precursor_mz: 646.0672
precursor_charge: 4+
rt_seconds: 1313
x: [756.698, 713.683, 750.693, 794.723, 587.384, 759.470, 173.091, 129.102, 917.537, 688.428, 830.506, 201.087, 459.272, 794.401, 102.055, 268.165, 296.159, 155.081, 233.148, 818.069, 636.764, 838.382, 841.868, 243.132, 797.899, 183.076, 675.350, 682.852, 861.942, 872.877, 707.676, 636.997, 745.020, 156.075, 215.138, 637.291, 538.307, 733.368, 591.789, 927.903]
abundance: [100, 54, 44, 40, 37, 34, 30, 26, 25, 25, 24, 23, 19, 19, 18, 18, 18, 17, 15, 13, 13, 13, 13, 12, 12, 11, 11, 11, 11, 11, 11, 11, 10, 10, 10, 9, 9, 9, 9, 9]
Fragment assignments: y5 (587.384), y6 (688.428), y7 (759.470), y8 (830.506), y9 (917.537), y9^2 (459.272), y11^2 (538.307), y14^2 (682.852), y15^2 (733.368), y16^2 (797.899), y17^2 (861.942), y19^3 (636.997), y21^3 (713.683), y22^3 (756.698), y24^3 (818.069), b2 (201.087), y1-H2O (129.102), b2-H2O (183.076), b3-H2O (296.159), a1 (102.055), a2 (173.091), int IE-CO (215.138), int IE (243.132)
Suggested sequence: EAIEDDSVKETDSSSASAATPSKKK (99%)
PTMs: none
Protein's organism: Homo sapiens
Observed mass: 2580.240 Da
Stretches of unproven order: S7-V8, D12-S14, S15-A16, P21-K25

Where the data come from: The specimen is from Homo sapiens. Method used for fragmentation: HCD.